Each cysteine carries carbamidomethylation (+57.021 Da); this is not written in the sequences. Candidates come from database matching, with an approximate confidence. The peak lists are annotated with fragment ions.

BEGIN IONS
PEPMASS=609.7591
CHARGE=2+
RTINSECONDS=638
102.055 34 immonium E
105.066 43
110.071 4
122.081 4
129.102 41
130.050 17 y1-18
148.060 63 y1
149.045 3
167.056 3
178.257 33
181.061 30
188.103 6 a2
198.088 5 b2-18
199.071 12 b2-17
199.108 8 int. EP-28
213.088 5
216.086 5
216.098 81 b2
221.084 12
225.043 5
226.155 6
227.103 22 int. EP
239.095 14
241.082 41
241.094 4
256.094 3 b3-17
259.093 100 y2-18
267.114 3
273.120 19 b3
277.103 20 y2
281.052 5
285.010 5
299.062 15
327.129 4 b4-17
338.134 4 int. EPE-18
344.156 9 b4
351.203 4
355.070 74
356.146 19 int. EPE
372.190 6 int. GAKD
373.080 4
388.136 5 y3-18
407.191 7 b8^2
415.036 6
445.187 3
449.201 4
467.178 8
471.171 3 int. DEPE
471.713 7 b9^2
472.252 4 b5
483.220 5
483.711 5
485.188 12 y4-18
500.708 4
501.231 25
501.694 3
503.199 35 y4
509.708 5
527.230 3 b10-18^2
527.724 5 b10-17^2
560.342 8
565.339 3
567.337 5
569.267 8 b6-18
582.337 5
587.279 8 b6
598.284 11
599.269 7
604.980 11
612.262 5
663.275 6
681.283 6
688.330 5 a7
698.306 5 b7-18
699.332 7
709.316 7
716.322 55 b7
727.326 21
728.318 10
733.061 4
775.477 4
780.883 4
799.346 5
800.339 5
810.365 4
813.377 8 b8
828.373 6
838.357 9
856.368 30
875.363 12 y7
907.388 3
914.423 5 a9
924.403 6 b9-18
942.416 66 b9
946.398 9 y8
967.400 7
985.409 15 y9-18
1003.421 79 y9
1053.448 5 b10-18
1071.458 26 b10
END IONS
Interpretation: SQGAKDEPEEE (prob. 0.99)
PTMs: none; Cleavages seen: 9 of 10; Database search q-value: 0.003; Source protein: Treacle protein (TCOF1, Q13428); Observed mass: 1217.504 Da; Peptide ends: one end was not made by the enzyme

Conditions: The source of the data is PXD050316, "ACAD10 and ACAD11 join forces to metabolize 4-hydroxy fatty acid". The biological source of the sample is Homo sapiens. Conditions of this sample: material: cell lysate affinity pull-down; extract: anti-HA pull-down. The proteins had been digested by Glu-C. Instrument: Orbitrap Fusion Lumos (fragmentation by HCD).